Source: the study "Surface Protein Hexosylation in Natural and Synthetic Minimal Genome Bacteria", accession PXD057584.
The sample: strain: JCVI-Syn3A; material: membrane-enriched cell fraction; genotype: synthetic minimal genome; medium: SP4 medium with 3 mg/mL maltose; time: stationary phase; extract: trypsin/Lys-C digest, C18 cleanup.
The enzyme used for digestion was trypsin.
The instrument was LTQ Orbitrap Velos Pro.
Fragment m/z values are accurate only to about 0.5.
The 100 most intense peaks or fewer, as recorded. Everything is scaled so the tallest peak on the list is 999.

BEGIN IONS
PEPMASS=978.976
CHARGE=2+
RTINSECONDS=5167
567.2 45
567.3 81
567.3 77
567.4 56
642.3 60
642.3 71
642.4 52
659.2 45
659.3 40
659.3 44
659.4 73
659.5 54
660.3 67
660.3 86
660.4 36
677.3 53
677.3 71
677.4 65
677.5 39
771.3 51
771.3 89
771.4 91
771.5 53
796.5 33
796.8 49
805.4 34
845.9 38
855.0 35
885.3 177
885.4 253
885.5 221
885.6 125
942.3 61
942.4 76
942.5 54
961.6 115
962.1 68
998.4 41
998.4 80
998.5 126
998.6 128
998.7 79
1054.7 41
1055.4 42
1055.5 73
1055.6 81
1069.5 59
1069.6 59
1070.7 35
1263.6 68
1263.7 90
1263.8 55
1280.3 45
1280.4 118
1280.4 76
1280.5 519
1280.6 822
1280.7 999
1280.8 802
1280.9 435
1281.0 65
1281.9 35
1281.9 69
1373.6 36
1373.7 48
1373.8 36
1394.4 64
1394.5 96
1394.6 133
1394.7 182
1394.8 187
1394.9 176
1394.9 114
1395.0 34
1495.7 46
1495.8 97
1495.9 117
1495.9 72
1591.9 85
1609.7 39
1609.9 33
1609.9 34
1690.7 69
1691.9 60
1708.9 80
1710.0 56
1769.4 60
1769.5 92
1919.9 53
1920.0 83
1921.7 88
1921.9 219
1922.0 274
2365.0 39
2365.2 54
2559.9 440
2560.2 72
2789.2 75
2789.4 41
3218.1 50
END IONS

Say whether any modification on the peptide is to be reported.
Modifications to report: none.

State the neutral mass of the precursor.
1955.937 Da = 2 × (m/z − 1.00728).

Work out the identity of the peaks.
567.3 y5, 771.4 y7, 885.4 y8, 998.6 y9, 1069.5 y10, 1280.7 y12, 1394.8 y13, 1495.9 y14, 1609.7 y15, 805.4 y15²⁺, 1708.9 y16, 855.0 y16²⁺, 677.3 b6, 1263.7 y12-NH3, 1591.9 y15-H2O, 796.5 y15-H2O²⁺, 659.4 b6-H2O, 660.3 b6-NH3, 942.4 b9-NH3, 1054.7 b10-H2O, 1055.6 b10-NH3, 1373.7 b13-NH3, 1710.0 y16 iso1

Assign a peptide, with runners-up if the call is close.
FTVNTNPNAINGFSDAFK 99%

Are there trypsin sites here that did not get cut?
There are none.

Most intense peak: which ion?
That peak, m/z 1280.7, is y12: the last 12 residues (PNAINGFSDAFK), charge 1+.

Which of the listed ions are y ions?
y5, y7, y8, y9, y10, y12, y13, y14, y15 and y16.